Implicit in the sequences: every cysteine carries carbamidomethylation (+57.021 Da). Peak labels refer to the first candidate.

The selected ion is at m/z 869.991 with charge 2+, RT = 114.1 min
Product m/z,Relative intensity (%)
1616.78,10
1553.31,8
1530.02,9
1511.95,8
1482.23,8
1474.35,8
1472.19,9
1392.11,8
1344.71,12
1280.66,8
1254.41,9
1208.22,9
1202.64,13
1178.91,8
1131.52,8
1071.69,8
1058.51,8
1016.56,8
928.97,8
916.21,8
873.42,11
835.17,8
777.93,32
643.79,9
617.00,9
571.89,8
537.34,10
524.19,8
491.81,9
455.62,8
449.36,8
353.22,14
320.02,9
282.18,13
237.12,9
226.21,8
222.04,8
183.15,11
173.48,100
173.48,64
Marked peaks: {"777.93": "y15++", "282.18": "b3+", "1202.64": "y11+", "1344.71": "y13+", "537.34": "b6+", "1016.56": "y10+"}
Suggested sequence: ALPLAAWTN(deam)GLEIAAVK (confidence 70%) / another sequence or form (confidence 30%)
Neutral mass: 1737.967 Da

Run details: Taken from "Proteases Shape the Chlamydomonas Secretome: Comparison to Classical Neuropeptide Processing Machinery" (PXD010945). The specimen is from Chlamydomonas reinhardtii. Conditions of this sample: material: soluble secretome of mating gametes; extract: SDS-PAGE gel slice, tryptic digest. Peptides were generated by digestion with trypsin. Spectra were acquired by HCD fragmentation; the instrument was Orbitrap Fusion.